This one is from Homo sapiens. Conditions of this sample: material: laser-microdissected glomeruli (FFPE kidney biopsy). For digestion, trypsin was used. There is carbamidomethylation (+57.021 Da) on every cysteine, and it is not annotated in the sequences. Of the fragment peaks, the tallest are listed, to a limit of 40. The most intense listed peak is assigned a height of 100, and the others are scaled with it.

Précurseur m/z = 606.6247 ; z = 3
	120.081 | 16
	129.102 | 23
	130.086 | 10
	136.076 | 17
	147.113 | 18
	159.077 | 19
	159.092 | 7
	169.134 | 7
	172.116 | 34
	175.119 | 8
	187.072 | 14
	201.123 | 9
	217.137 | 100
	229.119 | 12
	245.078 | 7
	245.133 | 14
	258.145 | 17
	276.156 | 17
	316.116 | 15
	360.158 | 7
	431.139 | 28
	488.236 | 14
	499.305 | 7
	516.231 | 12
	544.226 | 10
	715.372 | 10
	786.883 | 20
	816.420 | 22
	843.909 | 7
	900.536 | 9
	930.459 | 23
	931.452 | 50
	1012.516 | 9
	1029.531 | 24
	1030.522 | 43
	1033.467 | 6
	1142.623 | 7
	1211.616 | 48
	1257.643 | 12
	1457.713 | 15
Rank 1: MLDAEDIVN[Deamidated]TARPDEK [very weak, 30%]; or MLDAEDIVNTARPDEK selected as M+1 [very weak, 10%]
Deamidation and a 13C precursor both add about 1 Da.
Peak assignments for the first candidate: 129.10 is y1-H2O+, 130.09 is y1-NH3+, 147.11 is y1+, 159.08 is internal DA-CO, 187.07 is internal DA, 201.12 is internal LD-CO, 217.14 is a2+, 229.12 is internal LD, 245.08 is internal ED, 245.13 is b2+, 258.15 is y2-H2O+, 276.16 is y2+, 316.12 is internal DAE, 360.16 is b3+, 431.14 is internal DAED, 488.24 is y4+, 715.37 is y6+, 816.42 is y7+, 843.91 is y15++, 931.45 is y8+, 1012.52 is y9-H2O+, 1030.52 is y9+